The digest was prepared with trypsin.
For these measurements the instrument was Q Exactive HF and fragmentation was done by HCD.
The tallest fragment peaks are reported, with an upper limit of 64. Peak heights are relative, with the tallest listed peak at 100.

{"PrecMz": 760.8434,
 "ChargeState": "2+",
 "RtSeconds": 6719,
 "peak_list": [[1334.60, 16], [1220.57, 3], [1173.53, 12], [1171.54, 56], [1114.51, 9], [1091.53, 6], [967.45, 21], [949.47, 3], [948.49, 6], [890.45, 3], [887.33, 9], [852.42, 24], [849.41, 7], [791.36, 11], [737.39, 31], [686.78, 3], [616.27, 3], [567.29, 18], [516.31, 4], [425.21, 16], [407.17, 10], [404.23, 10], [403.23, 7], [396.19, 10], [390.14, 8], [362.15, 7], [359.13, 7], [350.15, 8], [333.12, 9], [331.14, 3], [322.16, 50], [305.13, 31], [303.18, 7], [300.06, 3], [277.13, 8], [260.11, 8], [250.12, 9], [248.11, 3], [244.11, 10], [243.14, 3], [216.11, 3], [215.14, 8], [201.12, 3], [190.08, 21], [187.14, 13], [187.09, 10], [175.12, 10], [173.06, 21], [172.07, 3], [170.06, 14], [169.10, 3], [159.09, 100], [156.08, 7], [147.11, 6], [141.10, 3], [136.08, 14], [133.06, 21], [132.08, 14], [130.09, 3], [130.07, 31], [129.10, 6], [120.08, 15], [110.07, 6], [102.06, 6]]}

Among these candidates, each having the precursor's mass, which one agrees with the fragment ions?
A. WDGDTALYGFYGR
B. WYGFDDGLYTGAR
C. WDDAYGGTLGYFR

B. b and y ions matched: 3 for A, 12 for B and 2 for C.

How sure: secure, 99%
Peak labels: imm. F (120.08) | imm. Y (136.08) | imm. W (159.09) | internal DG (173.06) | y1 (175.12) | y3 (303.18) | a2 (322.16) | b2 (350.15) | y4 (404.23) | b3 (407.17) | y5 (567.29) | y7 (737.39) | y8 (852.42) | y9 (967.45) | y10 (1114.51) | y11 (1171.54) | y12 (1334.60)